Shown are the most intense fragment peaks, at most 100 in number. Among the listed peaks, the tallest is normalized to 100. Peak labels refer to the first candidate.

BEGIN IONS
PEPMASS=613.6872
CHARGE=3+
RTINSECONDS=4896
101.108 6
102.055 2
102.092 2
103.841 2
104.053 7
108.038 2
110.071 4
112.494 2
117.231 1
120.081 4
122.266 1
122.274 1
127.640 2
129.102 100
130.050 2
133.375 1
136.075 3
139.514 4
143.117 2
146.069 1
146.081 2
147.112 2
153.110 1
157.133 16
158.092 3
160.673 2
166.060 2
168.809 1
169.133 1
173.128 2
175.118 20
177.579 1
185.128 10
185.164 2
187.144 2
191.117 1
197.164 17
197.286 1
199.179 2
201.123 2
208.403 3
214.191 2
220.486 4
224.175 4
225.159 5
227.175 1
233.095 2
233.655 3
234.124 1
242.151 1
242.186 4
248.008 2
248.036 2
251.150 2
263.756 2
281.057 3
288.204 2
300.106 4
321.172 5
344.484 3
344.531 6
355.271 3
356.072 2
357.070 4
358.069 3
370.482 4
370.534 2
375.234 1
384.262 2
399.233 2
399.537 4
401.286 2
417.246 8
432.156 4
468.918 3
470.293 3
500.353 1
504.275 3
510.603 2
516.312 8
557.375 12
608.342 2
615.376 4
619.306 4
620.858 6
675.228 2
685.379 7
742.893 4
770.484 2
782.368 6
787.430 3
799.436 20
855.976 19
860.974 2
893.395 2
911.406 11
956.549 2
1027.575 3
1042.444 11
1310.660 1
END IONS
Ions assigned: 799.436 is y15++, 175.118 is y1, 855.976 is y16++, 557.375 is y5, 685.379 is y13++, 620.858 is y12++, 101.108 is a1, 225.159 is b2-NH3, 224.175 is b2-H2O, 742.893 is y14++, 242.186 is b2, 355.271 is b3, 470.293 is b4, 158.092 is y1-NH3, 1027.575 is y10, 102.055 is immonium E, 214.191 is a2, 401.286 is y3, 288.204 is y2, 956.549 is y9, 770.484 is y7, 384.262 is y3-NH3, 169.133 is b3-H2O++, 500.353 is y4
Peptide: KLLDEGRAGENVGVLLR - 99%
Mods: none | Explained intensity: 28% | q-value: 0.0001 | Protein: Elongation factor Tu (tufA, P0A6N3) | Residues: 264-280

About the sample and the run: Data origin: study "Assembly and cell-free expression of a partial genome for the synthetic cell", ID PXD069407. Experimental condition: material: cell-free expression reaction (PURE system); time: 16 h at 37 °C; extract: tryptic digest. Proteolysis: trypsin. Data acquired on Q Exactive.